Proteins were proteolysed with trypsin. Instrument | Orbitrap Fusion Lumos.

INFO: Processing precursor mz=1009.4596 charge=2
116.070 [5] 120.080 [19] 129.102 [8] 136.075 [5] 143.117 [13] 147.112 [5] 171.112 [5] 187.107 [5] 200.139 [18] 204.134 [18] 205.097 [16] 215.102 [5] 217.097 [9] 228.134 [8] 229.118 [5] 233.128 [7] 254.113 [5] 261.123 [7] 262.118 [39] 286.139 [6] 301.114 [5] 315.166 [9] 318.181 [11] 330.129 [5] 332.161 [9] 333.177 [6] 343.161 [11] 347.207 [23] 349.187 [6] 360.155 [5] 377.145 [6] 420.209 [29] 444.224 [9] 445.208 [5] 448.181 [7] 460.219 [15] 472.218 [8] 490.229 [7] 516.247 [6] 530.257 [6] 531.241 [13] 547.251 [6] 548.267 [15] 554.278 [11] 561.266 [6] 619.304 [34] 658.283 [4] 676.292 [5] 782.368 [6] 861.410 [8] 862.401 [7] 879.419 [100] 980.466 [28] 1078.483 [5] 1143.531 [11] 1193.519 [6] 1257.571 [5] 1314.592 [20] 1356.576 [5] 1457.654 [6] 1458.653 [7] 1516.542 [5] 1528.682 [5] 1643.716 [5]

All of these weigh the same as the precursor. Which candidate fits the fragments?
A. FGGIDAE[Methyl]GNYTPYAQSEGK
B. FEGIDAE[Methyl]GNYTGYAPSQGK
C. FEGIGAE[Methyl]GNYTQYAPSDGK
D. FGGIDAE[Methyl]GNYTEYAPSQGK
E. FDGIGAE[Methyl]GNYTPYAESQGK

A
The number of matched b and y ions is 19 for A, 2 for B, 2 for C, 14 for D and 14 for E.

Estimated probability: 90%
Ions assigned:
- 120.08: imm(F)
- 129.10: y1-H2O
- 136.08: imm(Y)
- 143.12: int. GI-CO
- 147.11: y1
- 171.11: int. GI
- 187.11: y2-NH3
- 204.13: y2
- 205.10: b2
- 215.10: int. AE[Methyl]
- 228.13: int. GGI
- 229.12: int. ID
- 233.13: int. PY-CO
- 261.12: int. PY
- 262.12: b3
- 286.14: int. GID
- 315.17: y3-H2O
- 330.13: int. DAE[Methyl]
- 332.16: int. PYA
- 333.18: y3
- 343.16: int. GGID
- 420.21: y4
- 460.22: int. PYAQ
- 472.22: b5-H2O
- 490.23: b5
- 530.26: y5-H2O
- 531.24: y5-NH3
- 547.25: int. PYAQS
- 548.27: y5
- 561.27: b6
- 619.30: y6
- 676.29: int. PYAQSE
- 782.37: y7
- 861.41: y8-H2O
- 862.40: y8-NH3
- 879.42: y8
- 980.47: y9
- 1143.53: y10
- 1257.57: y11
- 1314.59: y12
- 1457.65: y13
- 1458.65: y13 13C
- 1528.68: y14
- 1643.72: y15